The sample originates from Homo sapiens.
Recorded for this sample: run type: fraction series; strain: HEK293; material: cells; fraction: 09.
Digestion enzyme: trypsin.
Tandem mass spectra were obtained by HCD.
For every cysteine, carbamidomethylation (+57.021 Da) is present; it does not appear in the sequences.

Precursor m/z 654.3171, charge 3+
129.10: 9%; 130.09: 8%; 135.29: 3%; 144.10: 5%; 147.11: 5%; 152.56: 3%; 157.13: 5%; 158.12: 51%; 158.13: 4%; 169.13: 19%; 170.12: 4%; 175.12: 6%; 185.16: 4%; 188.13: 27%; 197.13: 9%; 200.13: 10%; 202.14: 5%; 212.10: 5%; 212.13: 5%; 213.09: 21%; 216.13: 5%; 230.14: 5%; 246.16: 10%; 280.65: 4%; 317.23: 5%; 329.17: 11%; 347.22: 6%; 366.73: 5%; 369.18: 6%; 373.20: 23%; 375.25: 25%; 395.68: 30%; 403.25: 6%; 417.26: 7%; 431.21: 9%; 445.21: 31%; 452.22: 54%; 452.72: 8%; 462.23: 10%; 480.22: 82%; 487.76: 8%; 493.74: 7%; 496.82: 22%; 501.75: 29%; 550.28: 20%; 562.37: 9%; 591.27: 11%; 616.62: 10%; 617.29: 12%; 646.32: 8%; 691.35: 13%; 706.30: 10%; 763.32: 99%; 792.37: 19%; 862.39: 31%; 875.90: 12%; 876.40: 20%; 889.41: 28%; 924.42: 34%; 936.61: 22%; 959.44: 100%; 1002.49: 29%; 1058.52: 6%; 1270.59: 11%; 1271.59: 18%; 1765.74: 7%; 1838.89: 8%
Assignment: LPNQTHPDVPVGDESQ(deam)AR (high, 99%)
Mods: deamidation on Q16
Chemical formula: C82H129N25O31
Error: +0.4 ppm
Cleavages seen: 12 of 17
Residues whose order the peaks leave open: N3-H6, P7-D8, S15-Q16
Fragment matches: 169.13 [int VP-CO]; 175.12 [y1]; 197.13 [int VP]; 212.10 [int PN]; 213.09 [int PD]; 246.16 [y2]; 369.18 [int PVGD]; 445.21 [y4-NH3]; 452.22 [b8++]; 462.23 [y4]; 480.22 [y9++]; 501.75 [b9++]; 550.28 [b10++]; 591.27 [y5]; 616.62 [y17+++]; 691.35 [b6]; 706.30 [y6]; 763.32 [y7]; 862.39 [y8]; 875.90 [y16++]; 876.40 [y16++ iso1]; 924.42 [y17++]; 959.44 [y9]; 1002.49 [b9]; 1058.52 [y10]; 1270.59 [y12]